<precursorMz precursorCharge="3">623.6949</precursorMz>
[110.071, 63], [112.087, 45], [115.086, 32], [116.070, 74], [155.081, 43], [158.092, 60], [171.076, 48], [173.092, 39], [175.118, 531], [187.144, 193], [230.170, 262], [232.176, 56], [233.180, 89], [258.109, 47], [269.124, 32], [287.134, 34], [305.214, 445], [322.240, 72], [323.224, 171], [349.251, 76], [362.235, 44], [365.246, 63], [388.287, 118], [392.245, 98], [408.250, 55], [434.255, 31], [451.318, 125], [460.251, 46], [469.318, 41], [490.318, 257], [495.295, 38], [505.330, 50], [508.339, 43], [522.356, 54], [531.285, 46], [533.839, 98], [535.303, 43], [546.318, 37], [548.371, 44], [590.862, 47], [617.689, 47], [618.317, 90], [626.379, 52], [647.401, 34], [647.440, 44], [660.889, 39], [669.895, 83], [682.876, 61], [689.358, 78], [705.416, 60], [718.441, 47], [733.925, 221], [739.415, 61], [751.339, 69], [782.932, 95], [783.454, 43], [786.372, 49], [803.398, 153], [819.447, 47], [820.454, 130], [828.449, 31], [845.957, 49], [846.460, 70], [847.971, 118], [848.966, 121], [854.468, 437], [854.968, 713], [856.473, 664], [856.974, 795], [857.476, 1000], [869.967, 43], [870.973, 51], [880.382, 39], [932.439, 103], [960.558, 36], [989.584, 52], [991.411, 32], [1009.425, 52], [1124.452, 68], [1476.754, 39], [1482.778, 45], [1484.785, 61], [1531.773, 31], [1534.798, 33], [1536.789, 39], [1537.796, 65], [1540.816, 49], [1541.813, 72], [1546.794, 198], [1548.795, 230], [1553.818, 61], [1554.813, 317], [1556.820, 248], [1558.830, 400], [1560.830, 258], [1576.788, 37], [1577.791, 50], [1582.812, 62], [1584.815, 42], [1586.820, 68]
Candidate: [TMTpro]-SIK[TMTpro]ENASAGVER (prob. 0.99)
Modifications: a TMTpro tag on the N-terminus and a TMTpro tag on K3; Molecular formula: C67[13C]14H139N19[15N]4O26; Mass error: +0.9 ppm; Cleavages seen: 11 of 11; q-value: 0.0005; Organism: Homo sapiens; Observed mass: 1868.063 Da; Order not fixed by the main ion series: none
Assigned peaks: 112.09 = Imm-R-NH3; 158.09 = y1-NH3; 175.12 = y1; 287.13 = y2-NH3; 305.21 = whole tag; 392.25 = b1; 460.25 = y4; 469.32 = b3^2; 505.33 = b2; 531.29 = y5; 533.84 = b4^2; 590.86 = b5^2; 617.69 = parent-H2O^3; 618.32 = y6; 626.38 = b6^2; 660.89 = b7-H2O^2; 669.90 = b7^2; 682.88 = y10^2; 689.36 = y7; 705.42 = b8^2; 733.93 = b9^2; 739.42 = y11^2; 783.45 = b10^2; 786.37 = y8-NH3; 803.40 = y8; 847.97 = b11^2; 932.44 = y9

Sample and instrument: This one is from Homo sapiens. The digest was prepared with trypsin. The spectra come from Orbitrap Exploris 480, and fragmentation was by HCD.